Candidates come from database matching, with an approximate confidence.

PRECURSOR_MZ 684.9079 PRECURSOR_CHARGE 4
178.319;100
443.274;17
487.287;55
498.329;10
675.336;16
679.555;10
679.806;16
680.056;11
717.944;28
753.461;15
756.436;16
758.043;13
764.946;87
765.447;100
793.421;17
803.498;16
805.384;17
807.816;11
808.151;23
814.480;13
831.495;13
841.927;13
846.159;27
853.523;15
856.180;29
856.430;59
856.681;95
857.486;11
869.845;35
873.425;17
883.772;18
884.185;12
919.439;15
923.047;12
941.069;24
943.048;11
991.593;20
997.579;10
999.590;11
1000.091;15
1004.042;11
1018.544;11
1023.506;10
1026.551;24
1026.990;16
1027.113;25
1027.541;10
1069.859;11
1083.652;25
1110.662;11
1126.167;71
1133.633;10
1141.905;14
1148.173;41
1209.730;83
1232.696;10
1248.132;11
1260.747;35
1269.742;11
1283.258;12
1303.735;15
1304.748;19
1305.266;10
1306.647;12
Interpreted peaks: 443.274 is z4; 487.287 is c5; 717.944 is c14^2+; 753.461 is c15^2+; 756.436 is z7; 764.946 is z14^2+; 765.447 is z14^2+ iso1; 807.816 is z23^3+; 808.151 is z23^3+ iso1; 814.480 is z15^2+; 846.159 is z24^3+; 853.523 is c8; 857.486 is z8; 869.845 is c25^3+; 941.069 is c18^2+; 943.048 is z18^2+; 991.593 is c19^2+; 997.579 is c10; 999.590 is z19^2+; 1000.091 is z19^2+ iso1; 1027.113 is c20^2+; 1083.652 is c21^2+; 1110.662 is c11; 1126.167 is z21^2+; 1133.633 is z10; 1148.173 is c22^2+; 1209.730 is c12; 1232.696 is z11; 1260.747 is c24^2+; 1303.735 is z12; 1304.748 is z12+1
Interpretation: ALDAVRPIGSLVKPAVYLTALEKPSK
Confidence in the match: 0.90
Other possibilities: AIDAVRPIGSLVKPAVYLTALEKPSK, probability 0.10
Modified residues: none; Elemental formula: C126H214N32O35; Error: +2.8 ppm; Explained intensity: 57%; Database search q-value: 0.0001; Measured neutral mass: 2735.602 Da

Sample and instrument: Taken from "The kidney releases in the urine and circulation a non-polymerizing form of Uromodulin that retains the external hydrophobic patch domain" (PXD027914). Sample conditions: organism: Homo sapiens; method: Orbitrap Fusion Lumos, trypsin digest, EThcD. The proteins had been digested by trypsin. Fragmentation technique: EThcD.